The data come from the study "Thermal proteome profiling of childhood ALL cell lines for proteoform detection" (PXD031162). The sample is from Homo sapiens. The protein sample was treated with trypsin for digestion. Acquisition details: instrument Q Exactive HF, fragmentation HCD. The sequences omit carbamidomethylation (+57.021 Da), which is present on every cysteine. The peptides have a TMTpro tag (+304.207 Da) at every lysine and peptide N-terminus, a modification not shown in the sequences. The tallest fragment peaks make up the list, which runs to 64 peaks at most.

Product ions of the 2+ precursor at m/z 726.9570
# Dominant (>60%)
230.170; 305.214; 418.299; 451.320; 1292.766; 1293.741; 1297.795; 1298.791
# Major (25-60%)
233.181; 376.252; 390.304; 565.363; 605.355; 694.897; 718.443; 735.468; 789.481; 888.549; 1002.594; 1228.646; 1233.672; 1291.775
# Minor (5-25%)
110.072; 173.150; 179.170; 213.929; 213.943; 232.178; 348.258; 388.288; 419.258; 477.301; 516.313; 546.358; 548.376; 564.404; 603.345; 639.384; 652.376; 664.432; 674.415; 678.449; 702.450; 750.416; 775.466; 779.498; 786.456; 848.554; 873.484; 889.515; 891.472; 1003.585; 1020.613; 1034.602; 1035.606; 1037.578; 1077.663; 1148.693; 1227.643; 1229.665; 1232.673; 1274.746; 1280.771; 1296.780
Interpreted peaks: {"y1 +K": 451.320, "y2 +L": 564.404, "y3 +N": 678.449, "y4 +T": 779.498, "y6 +QQ": 1035.606, "b1 +L": 418.299, "b2 +Q": 546.358, "b3 +Q": 674.415, "b4 +T": 775.466, "b5 +N": 889.515, "b6 +L": 1002.594, "a1": 390.304, "prec-NH3²⁺": 718.443, "intact tag": 305.214}
Sequences that fit:
- LQQTNLK [0.98]
Error: +2.6 ppm | Explained intensity: 28% | Bonds covered: 6 of 6 | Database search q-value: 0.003 | Protein: Sacsin (SACS, Q9NZJ4) | Position in protein: 3121-3127 | Species: Homo sapiens | Residues whose order the peaks leave open: none